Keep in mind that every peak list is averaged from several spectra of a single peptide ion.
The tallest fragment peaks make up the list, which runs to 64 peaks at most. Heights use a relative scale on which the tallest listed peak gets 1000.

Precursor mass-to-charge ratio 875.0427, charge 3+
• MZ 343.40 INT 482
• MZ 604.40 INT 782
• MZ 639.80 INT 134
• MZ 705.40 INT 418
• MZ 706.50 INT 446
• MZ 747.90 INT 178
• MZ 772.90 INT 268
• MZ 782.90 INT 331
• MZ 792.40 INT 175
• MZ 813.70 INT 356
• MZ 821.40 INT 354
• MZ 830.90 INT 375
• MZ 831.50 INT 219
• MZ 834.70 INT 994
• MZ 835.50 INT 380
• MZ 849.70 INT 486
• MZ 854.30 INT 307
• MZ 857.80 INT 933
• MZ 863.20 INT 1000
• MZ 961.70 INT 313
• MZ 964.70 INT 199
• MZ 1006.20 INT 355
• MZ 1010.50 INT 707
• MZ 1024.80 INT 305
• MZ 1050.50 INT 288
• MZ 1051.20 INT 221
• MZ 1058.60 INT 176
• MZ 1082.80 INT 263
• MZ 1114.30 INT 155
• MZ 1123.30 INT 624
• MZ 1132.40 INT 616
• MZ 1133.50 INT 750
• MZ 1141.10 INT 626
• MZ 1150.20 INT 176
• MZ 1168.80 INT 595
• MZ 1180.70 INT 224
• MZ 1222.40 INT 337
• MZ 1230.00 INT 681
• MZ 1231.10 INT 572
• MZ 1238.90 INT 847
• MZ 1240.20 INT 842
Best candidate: ENSINSHIEGSEM(ox)ESEETNM(ox)PVK (0.90)
Modifications: oxidation on M13 and oxidation on M20
Share of listed intensity explained: 32%
Bond coverage: 7 of 22
Source protein: Condensin complex subunit 2 (cnd2, Q9Y7R3)
Taxon: Schizosaccharomyces pombe
Order not shown by the fragments: E1-S11, E12-E14, N19-M20, P21-K23
Identified fragments:
343.40 → y3
604.40 → y5
705.40 → y6
830.90 → b15^2
834.70 → y7
1010.50 → b18^2
1024.80 → b9 or y18-H2O^2
1050.50 → y9
1058.60 → b19-H2O^2
1141.10 → b20^2
1168.80 → b11
1180.70 → b21-H2O^2

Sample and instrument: The sample was sourced from Schizosaccharomyces pombe. Peptide fragmentation: CID. Expect fragment mass errors of up to 0.5 m/z.